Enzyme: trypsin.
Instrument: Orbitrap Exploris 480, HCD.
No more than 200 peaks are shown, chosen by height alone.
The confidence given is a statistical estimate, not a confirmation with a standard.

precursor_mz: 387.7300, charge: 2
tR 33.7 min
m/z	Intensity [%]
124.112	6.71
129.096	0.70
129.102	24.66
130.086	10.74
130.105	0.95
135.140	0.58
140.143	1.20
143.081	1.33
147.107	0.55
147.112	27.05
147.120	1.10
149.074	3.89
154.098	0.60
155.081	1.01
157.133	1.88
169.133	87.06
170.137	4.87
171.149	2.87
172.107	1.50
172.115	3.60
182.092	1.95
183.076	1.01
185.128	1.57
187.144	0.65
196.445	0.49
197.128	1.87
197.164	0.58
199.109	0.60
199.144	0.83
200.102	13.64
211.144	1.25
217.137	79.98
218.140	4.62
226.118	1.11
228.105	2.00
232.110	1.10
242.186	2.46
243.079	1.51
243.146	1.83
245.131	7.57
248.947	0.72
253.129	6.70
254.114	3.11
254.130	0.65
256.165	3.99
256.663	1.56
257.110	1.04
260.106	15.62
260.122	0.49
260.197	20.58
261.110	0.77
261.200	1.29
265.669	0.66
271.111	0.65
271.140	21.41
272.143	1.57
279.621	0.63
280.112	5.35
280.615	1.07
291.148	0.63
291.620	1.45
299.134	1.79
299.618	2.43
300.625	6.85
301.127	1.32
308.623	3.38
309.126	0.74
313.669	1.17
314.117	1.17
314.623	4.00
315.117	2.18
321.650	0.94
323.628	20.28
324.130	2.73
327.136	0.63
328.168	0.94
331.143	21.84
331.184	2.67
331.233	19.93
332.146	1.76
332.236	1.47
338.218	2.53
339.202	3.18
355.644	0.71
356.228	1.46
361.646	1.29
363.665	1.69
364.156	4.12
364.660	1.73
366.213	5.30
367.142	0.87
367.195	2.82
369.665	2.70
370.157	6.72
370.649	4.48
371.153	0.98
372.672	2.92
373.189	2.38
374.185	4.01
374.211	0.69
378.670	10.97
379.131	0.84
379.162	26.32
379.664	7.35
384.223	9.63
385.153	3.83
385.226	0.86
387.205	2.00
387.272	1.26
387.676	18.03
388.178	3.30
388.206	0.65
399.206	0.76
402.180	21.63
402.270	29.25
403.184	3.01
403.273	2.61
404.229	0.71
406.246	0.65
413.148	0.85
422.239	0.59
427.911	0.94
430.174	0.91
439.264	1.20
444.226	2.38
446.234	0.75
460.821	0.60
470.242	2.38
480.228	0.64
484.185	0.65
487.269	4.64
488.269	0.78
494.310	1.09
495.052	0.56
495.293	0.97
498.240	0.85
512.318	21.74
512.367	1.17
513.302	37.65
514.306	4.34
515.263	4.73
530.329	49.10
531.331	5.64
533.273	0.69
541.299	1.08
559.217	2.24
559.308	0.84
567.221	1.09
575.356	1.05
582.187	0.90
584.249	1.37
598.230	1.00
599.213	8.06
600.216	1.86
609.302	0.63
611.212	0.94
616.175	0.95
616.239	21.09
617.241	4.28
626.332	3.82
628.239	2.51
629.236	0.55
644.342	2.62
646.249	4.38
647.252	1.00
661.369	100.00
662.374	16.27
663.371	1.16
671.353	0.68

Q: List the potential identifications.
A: IMQAALK 99%

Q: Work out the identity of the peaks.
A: 661.37 y6 | 217.14 a2 | 530.33 y5 | 513.30 y5-NH3 | 402.27 y4 | 147.11 y1 | 129.10 y1-H2O | 331.14 MQA internal | 402.18 MQAA internal | 271.14 QAA internal | 260.20 y2 | 331.23 y3 | 662.37 y6 13C | 260.11 MQ internal | 200.10 QA internal | 130.09 y1-NH3 | 384.22 QAAL internal | 245.13 b2 | 531.33 y5 13C | 515.26 b5 | 487.27 a5 | 218.14 a2 13C | 514.31 y5-NH3 13C | 256.17 AAL internal | 403.18 MQAA internal 13C | 331.18 y6++ | 644.34 y6-NH3 | 403.27 y4 13C | 242.19 y2-H2O | 373.19 b3 | 444.23 b4 | 157.13 AL-CO internal | 332.15 MQA internal 13C | 272.14 QAA internal 13C | 185.13 AL internal | 172.11 QA-CO internal | 332.24 y3 13C | 143.08 AA internal | 261.20 y2 13C | 663.37 y6 13C2 | 232.11 MQ-CO internal | 130.11 y1-H2O 13C | 385.23 QAAL internal 13C | 498.24 b5-NH3 | 488.27 a5 13C | 261.11 MQ internal 13C | 265.67 y5++

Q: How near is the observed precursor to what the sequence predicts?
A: The m/z calculates to 387.7307, so the error is -1.9 ppm.

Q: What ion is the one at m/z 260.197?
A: m/z 260.197 is assigned as y2, that is, the last 2 residues (LK), charge 1+.

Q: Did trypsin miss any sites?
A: None present.